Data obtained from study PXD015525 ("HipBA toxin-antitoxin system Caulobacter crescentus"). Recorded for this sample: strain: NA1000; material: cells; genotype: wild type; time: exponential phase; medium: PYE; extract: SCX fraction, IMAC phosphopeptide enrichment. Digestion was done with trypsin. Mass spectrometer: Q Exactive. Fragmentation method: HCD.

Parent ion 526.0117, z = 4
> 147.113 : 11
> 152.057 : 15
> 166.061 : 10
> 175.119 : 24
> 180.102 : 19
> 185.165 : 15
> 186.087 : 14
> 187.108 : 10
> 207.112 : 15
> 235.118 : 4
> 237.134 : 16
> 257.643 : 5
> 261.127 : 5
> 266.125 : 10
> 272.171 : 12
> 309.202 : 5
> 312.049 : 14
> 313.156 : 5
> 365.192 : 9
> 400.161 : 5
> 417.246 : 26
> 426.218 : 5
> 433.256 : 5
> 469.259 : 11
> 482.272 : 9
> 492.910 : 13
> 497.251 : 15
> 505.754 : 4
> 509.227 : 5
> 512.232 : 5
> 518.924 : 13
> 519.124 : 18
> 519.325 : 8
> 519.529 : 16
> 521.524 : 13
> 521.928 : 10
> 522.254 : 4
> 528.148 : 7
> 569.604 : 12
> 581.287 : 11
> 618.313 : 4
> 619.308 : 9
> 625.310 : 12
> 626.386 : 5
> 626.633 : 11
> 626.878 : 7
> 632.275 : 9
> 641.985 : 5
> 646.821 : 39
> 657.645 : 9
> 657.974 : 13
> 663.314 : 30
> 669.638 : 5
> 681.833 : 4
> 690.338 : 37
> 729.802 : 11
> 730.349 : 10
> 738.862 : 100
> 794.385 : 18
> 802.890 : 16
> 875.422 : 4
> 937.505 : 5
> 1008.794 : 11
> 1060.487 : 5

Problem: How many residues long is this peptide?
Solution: The peptide has 19 residues.

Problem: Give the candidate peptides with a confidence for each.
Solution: IM(+15.99)VHQPSGGFRGQASDIER
Assignment confidence: firm

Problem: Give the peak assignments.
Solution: {"y(1)": 175.119, "y(3)": 417.246, "y(5)": 619.308, "y(6)": 690.338, "y(8)": 875.422, "y(11)^2": 618.313, "y(12)^2": 646.821, "y(14)^2": 738.862, "y(14)^3": 492.910, "y(15)^2": 802.890, "y(16)^3": 581.287, "y(18)^3": 663.314, "b(2)": 261.127, "b(4)": 497.251, "b(5)": 625.310, "b(5)^2": 313.156, "y(13)-17^2": 681.833, "y(14)-17^2": 730.349, "y(15)-17^2": 794.385, "b(4)-64": 433.256, "a(4)": 469.259, "int(GQ)": 186.087, "int(VH)": 237.134, "int(HQ)": 266.125, "int(VHQ)": 365.192, "int(M(+15.99)VHQ)": 512.232}